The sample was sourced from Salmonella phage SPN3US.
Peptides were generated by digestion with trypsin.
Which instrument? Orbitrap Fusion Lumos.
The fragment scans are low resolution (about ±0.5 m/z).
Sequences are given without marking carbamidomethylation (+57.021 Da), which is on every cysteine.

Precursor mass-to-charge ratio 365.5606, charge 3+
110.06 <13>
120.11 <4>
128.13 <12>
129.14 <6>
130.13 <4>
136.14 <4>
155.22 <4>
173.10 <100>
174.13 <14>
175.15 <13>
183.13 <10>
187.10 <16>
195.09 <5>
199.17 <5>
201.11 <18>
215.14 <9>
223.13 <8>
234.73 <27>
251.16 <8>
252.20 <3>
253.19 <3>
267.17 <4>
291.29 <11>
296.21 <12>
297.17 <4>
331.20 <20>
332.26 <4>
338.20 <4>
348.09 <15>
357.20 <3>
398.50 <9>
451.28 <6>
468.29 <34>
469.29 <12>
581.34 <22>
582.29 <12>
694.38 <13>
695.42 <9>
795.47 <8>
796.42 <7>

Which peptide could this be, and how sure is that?
SIVTLIHGVR
Confidence in the match: 99%
Alternative assignments: n/a

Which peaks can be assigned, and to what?
175.15 = y1 | 331.20 = y3 | 468.29 = y4 | 234.73 = y4++ | 581.34 = y5 | 291.29 = y5++ | 694.38 = y6 | 348.09 = y6++ | 795.47 = y7 | 398.50 = y7++ | 201.11 = b2 | 451.28 = y4-NH3 | 183.13 = b2-H2O | 173.10 = a2 | 110.06 = immonium H | 469.29 = y4 iso1